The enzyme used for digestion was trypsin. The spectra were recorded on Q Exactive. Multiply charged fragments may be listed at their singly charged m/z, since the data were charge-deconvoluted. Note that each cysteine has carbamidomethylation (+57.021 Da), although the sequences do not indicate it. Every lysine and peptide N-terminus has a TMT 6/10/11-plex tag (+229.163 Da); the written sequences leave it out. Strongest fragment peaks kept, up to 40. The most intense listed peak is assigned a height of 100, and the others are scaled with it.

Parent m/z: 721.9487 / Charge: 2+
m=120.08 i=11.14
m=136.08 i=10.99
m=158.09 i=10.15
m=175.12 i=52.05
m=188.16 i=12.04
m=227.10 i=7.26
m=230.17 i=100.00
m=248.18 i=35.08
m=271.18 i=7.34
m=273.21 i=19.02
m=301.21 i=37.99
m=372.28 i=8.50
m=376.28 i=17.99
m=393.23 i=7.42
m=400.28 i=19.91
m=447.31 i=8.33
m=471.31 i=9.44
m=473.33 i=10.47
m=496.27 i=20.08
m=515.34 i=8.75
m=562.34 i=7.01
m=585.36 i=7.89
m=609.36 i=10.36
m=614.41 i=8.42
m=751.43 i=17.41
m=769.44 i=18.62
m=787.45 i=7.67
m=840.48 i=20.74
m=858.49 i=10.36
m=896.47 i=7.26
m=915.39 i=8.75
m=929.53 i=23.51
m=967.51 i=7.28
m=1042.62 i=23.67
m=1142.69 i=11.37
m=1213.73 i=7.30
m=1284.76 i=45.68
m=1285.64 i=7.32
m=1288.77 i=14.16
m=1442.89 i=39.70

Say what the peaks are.
y1 = 175.12, y11 = 1142.69, b1 = 301.21, b2 = 400.28, b3 = 471.31, b4 = 585.36, b6 = 787.45, b7 = 858.49, b8 = 929.53, b9 = 1042.62, y1-NH3 = 158.09, y2-NH3 = 271.18, b6-H2O = 769.44, b7-H2O = 840.48, a1 = 273.21, a2 = 372.28, prec = 1442.89, intact tag = 230.17

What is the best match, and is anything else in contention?
AVANTTAALILR (prob. 99%)

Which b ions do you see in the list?
b1, b2, b3, b4, b6, b7, b8 and b9.

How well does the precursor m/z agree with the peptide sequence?
Compared with the calculated m/z (721.9483), the error amounts to +0.6 ppm.

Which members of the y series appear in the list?
y1 and y11.

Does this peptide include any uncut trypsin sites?
No, none.